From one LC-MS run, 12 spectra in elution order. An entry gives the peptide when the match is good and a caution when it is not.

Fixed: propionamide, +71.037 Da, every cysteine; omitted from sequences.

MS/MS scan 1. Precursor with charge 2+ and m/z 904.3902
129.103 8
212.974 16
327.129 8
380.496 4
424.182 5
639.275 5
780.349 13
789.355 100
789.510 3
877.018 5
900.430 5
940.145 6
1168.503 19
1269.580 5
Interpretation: NDPPNTPNSSSSSSSSNK at M+1
Match probability: 0.90
Matched intensity: 78%
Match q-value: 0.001
Neutral mass: 1806.766 Da (M+1 peak)
Order taken from the database: N1-D2, N5-T6, P7-K18
Explained peaks:
129.10 y1-H2O+
327.13 b3+
424.18 b4+
639.28 b6+
780.35 y16-H2O++
789.36 y16++
1168.50 y12+

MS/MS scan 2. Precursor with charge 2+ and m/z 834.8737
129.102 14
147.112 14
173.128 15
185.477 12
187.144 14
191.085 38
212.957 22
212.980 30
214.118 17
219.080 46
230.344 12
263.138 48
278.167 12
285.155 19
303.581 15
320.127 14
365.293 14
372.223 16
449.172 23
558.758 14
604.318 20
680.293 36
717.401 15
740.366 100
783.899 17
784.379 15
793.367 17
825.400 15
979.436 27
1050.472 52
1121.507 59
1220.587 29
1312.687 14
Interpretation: M[Oxidation]ATEVAADALGEEW[Dioxidation]K
Match probability: 0.85
Matched intensity: 45%
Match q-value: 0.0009
Neutral mass: 1667.733 Da
Order taken from the database: M1-A2, D8-A9, G11-W14
Explained peaks:
129.10 y1-H2O+
147.11 y1+
191.09 a2+
219.08 b2+
320.13 b3+
449.17 b4+
680.29 y5+
793.37 y6+
979.44 y8+
1050.47 y9+
1121.51 y10+
1220.59 y11+

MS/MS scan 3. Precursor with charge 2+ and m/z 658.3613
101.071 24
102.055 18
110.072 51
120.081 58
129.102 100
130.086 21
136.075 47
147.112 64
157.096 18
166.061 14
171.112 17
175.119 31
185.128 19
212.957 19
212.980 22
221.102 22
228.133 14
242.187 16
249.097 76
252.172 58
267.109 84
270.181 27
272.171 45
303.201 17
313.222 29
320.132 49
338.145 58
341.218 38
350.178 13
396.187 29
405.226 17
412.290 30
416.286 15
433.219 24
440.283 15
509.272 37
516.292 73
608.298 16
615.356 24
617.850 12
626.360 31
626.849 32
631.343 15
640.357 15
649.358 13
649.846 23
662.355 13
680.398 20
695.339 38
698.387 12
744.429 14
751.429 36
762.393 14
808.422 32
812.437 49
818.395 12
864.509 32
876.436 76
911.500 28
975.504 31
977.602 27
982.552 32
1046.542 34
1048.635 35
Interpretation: [Formyl]-KLAVNM[Oxidation]VPFPR
Match probability: 0.65
Runners-up: K[Formyl]LAVNM[Oxidation]VPFPR, probability 0.10
These differ only in where the modification sits.
Neutral mass: 1314.708 Da
Explained peaks (top candidate):
120.08 imm F
129.10 a1+
157.10 b1+
175.12 y1+
242.19 a2+
252.17 b2-H2O+
270.18 b2+
272.17 y2+
313.22 a3+
341.22 b3+
412.29 a4+
440.28 b4+
516.29 y4+
615.36 y5+
626.36 precursor-CH4SO++
649.36 precursor-H2O++
649.85 precursor-NH3++
762.39 y6+
812.44 y7-CH4SO+
876.44 y7+
911.50 y8-CH4SO+
975.50 y8+
1046.54 y9+

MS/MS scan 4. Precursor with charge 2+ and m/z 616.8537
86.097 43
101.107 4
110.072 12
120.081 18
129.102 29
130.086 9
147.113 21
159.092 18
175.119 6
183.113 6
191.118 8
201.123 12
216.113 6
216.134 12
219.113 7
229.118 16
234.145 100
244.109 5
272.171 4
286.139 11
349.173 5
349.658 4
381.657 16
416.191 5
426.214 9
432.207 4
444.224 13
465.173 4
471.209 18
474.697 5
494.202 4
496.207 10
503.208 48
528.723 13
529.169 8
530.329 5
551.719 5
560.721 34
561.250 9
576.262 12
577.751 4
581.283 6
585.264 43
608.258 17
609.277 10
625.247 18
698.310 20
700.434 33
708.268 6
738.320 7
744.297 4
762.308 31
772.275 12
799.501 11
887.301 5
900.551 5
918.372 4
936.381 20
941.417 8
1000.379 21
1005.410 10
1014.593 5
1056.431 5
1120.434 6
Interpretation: FANTVGLVIE[Methyl]R
Match probability: 0.70
Neutral mass: 1231.693 Da
Explained peaks:
86.10 imm L/I
120.08 imm F
175.12 y1+
191.12 a2+
219.11 b2+
416.19 b4-H2O+
530.33 y4+
700.43 y6+
799.50 y7+
900.55 y8+
1014.59 y9+

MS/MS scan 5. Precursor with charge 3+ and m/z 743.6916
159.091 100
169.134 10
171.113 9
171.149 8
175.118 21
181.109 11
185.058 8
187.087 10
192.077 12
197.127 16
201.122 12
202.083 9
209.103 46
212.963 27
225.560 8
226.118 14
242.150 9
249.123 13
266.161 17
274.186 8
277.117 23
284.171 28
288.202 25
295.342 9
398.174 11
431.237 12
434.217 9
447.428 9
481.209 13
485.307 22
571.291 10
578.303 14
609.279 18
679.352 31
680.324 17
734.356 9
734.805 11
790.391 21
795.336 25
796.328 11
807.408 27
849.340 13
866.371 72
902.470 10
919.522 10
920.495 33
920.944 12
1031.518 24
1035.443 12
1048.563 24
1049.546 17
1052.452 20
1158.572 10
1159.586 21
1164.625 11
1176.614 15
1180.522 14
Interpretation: AHSNAQADAWQQIQTFFHK at M+1
Match probability: 0.99
Matched intensity: 65%
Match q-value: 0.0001
Neutral mass: 2228.053 Da (M+1 peak)
Order taken from the database: A1-H2, S3-A5, H18-K19
Explained peaks:
159.09 imm W
181.11 a2+
202.08 int(SN)
209.10 b2+
242.15 int(QI)
249.12 int(TF)
266.16 y2-H2O+
284.17 y2+
398.17 b8++
431.24 y3+
481.21 b5+
578.30 y4+
609.28 b6+
679.35 y5+
680.32 b7+
790.39 y6-NH3+
795.34 b8+
807.41 y6+
849.34 b9-NH3+
866.37 b9+
902.47 y7-H2O+
920.50 y7+
1031.52 y8-NH3+
1035.44 b10-NH3+
1048.56 y8+
1052.45 b10+
1159.59 y9-NH3+
1176.61 y9+
1180.52 b11+

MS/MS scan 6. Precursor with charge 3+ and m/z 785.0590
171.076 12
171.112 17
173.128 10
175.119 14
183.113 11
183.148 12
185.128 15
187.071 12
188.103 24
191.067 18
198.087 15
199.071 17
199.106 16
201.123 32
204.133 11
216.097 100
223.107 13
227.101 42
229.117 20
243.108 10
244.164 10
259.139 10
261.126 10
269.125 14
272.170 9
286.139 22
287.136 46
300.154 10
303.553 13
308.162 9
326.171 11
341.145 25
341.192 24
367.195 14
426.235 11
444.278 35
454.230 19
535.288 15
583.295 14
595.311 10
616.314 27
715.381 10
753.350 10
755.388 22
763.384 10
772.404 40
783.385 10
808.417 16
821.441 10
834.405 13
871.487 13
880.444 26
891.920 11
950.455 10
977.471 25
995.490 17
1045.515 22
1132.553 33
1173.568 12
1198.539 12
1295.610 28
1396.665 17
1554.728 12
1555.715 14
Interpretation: NTAIGIDLGTTYSCVGVFQHGK at M+1
Match probability: 0.99
Matched intensity: 53%
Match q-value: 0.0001
Neutral mass: 2352.155 Da (M+1 peak)
Order taken from the database: N1-T2, I4-I6, G9-T10, F18-Q19, G21-K22
Explained peaks:
171.11 int(IG)
185.13 int(AI)
188.10 a2+
198.09 b2-H2O+
199.07 b2-NH3+
201.12 int(ID-CO)
204.13 y2+
216.10 b2+
229.12 int(ID)
259.14 a3+
269.13 b3-H2O+
286.14 int(GID)
287.14 b3+
300.15 y5-NH3++
341.19 y3+
616.31 y5+
715.38 y6+
755.39 y7-NH3+
772.40 y7+
834.41 y15++
871.49 y8+
891.92 y16++
1045.52 y9+
1132.55 y10+
1295.61 y11+
1396.67 y12+
1554.73 y14+

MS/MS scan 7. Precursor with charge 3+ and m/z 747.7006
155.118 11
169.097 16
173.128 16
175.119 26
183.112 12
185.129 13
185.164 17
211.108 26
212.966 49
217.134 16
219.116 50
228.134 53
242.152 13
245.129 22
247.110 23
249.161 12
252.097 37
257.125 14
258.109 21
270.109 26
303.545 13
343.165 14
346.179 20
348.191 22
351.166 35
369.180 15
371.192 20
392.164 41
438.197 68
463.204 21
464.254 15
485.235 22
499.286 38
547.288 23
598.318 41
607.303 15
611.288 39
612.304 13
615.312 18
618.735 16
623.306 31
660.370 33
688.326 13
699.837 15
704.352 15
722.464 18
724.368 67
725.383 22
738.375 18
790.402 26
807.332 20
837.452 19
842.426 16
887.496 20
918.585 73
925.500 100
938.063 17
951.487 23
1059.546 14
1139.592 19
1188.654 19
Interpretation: VQQELPFM[Oxidation]ATENIIMAM[Dioxidation]VK
Match probability: 0.25
Runners-up: VQQELPFM[Oxidation]ATENIIM[Dioxidation]AMVK, probability 0.10
These differ only in where the modification sits.
Neutral mass: 2240.080 Da
Explained peaks (top candidate):
211.11 b2-NH3+
228.13 b2+
485.24 b4+
598.32 b5+
611.29 y5+
724.37 y6+
837.45 y7+
842.43 b7+
951.49 y8+

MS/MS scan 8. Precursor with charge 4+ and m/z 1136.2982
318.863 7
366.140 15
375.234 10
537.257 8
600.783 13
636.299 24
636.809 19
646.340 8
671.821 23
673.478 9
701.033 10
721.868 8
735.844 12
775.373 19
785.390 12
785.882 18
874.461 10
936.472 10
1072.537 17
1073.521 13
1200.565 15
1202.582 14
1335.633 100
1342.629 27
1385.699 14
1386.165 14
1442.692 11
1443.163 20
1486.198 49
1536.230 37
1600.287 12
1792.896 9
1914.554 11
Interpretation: FTFHLEPEAQAAQVSDVPATSQRPEQDTWAAQEQELESLR at M+2
Match probability: 0.90
Matched intensity: 58%
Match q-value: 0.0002
Neutral mass: 4541.164 Da (M+2 peak)
Order taken from the database: F1-L5, P7-Q10, D16-V17, P18-A30, A31-E33, Q34-E37, S38-R40
Explained peaks:
375.23 y3+
600.78 b10++
636.30 b11++
646.34 b5+
671.82 b12++
735.84 b13++
775.37 b6+
785.39 b14++
874.46 y7+
1200.57 b10+
1202.58 y10+
1335.63 y23++
1342.63 b12+
1442.69 y25++
1486.20 y26++

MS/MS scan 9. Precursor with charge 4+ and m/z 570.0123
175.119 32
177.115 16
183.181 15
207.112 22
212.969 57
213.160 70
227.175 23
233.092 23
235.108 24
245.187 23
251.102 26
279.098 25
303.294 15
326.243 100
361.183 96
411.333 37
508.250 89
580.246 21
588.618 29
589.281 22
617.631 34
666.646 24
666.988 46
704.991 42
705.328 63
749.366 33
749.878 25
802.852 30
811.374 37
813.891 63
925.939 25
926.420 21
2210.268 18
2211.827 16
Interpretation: YDFSHEILRDEESFFGER at M+1
Match probability: 0.99
Matched intensity: 55%
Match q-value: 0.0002
Neutral mass: 2276.020 Da (M+1 peak)
Order taken from the database: I7-F14, G16-E17
Explained peaks:
175.12 y1+
207.11 int(FS-CO)
227.18 int(IL)
235.11 int(FS)
251.10 a2+
279.10 b2+
361.18 y3+
508.25 y4+
588.62 y14+++
617.63 y15+++
666.65 y16+++
704.99 y17+++
705.33 y17+++ M+1
749.37 y12++
802.85 b13-NH3++
813.89 y13++
925.94 y15++

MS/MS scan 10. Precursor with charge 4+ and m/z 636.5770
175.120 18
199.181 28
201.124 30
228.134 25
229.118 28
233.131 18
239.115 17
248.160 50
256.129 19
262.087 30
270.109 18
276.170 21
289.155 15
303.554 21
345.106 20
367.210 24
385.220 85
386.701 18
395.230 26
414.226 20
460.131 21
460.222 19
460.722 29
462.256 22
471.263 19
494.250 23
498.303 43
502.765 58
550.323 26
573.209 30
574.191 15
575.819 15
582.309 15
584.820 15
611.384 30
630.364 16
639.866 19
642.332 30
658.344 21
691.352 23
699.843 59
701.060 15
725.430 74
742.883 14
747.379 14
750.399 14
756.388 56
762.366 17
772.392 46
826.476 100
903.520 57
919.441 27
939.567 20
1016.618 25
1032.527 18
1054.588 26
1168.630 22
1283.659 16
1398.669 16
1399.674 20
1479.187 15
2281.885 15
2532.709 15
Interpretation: FKDGPLNM[Oxidation]ILDDGGDLTNLIHTK
Match probability: 0.99
Matched intensity: 60%
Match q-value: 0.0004
Neutral mass: 2542.279 Da
Order taken from the database: F1-K2, D3-N7, T22-K23
Explained peaks:
201.12 int(LD-CO)
228.13 int(LN)
229.12 int(LD)
239.12 int(HT)
248.16 y2+
262.09 int(NM[Oxidation])
270.11 int(DGP)
276.17 b2+
345.11 int(DDGG)
367.21 y3-H2O+
385.22 y3+
386.70 b7++
460.22 b8++
498.30 y4+
575.82 y11-H2O++
584.82 y11++
611.38 y5+
642.33 y12++
699.84 y13++
725.43 y6+
747.38 y14-H2O++
756.39 y14++
772.39 b7+
826.48 y7+
919.44 b8+
939.57 y8+
1032.53 b9+
1054.59 y9+
1168.63 y11+
1283.66 y12+
1398.67 y13+
1399.67 y13+ M+1

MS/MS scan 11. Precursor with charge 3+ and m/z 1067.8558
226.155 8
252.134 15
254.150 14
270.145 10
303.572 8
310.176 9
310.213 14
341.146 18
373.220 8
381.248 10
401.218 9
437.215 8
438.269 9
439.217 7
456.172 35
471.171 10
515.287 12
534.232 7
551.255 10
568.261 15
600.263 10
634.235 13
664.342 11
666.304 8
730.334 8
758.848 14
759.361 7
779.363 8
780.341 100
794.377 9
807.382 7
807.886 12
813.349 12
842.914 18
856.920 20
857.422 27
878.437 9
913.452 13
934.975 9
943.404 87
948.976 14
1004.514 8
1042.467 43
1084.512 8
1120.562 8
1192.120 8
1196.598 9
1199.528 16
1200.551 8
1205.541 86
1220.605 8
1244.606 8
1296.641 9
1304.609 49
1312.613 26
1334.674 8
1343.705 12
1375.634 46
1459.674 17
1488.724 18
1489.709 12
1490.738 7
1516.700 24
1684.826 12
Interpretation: DPQDPIM[Oxidation]KEEIFGPVLAVYVYPDEEYK at M+1
Match probability: 0.99
Matched intensity: 77%
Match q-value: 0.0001
Neutral mass: 3200.546 Da (M+1 peak)
Order taken from the database: D1-Q3, P5-I6, K8-E10, P22-D23, Y26-K27
Explained peaks:
254.15 int(GPV)
310.18 y2+
310.21 int(PVL)
341.15 b3+
381.25 int(PVLA)
401.22 int(FGPV)
439.22 y3+
456.17 b4+
471.17 int(PDEE)
568.26 y4+
600.26 b10++
634.24 int(PDEEY)
666.30 b6+
730.33 b12++
758.85 b13++
780.34 y6+
807.38 b14++
807.89 b14++ M+1
813.35 b7+
842.91 y14++
856.92 b15++
857.42 b15++ M+1
913.45 b16++
943.40 y7+
948.98 b17++
1042.47 y8+
1120.56 b20-H2O++
1199.53 b10+
1205.54 y9+
1304.61 y10+
1312.61 b11+
1375.63 y11+
1459.67 b12+
1488.72 y12+
1516.70 b13+
1684.83 y14+

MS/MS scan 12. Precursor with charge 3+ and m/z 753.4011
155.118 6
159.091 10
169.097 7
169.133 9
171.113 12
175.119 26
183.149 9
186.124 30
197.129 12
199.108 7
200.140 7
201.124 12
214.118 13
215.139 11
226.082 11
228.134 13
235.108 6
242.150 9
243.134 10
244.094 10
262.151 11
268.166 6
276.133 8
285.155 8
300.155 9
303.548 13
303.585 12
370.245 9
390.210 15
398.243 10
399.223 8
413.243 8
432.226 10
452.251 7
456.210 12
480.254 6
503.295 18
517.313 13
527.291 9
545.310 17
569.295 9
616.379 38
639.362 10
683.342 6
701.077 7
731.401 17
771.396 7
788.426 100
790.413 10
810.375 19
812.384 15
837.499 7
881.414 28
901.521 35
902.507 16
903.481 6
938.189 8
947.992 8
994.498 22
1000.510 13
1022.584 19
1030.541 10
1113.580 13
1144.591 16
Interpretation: VGIGAFPTEQINEIGDLLQSR at M+1
Match probability: 0.99
Matched intensity: 61%
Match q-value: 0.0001
Neutral mass: 2257.181 Da (M+1 peak)
Order taken from the database: V1-I3, G4-A5, P7-Q10
Explained peaks:
171.11 int(GI)
175.12 y1+
199.11 int(PT)
200.14 int(IN-CO)
215.14 int(EI-CO)
226.08 int(NE-H2O)
228.13 int(IN)
242.15 int(QI)
243.13 int(EI)
244.09 int(NE)
262.15 y2+
276.13 int(GAF)
300.16 int(EIG)
370.25 a5+
390.21 y3+
398.24 b5+
399.22 int(IGDL)
456.21 int(PTEQ)
503.30 y4+
517.31 a6+
527.29 b6-H2O+
545.31 b6+
569.30 int(PTEQI)
616.38 y5+
731.40 y6+
771.40 y7-NH3+
788.43 y7+
901.52 y8+
994.50 y18++
1000.51 b10+
1030.54 y9+
1113.58 b11+
1144.59 y10+

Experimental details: The origin of the sample is Bos taurus. Experimental condition: strain: German Holstein; material: kidney cortex and medulla; medium: total mixed ration, 15% crude protein. Protease used: trypsin. Note that the instrument was Q Exactive HF.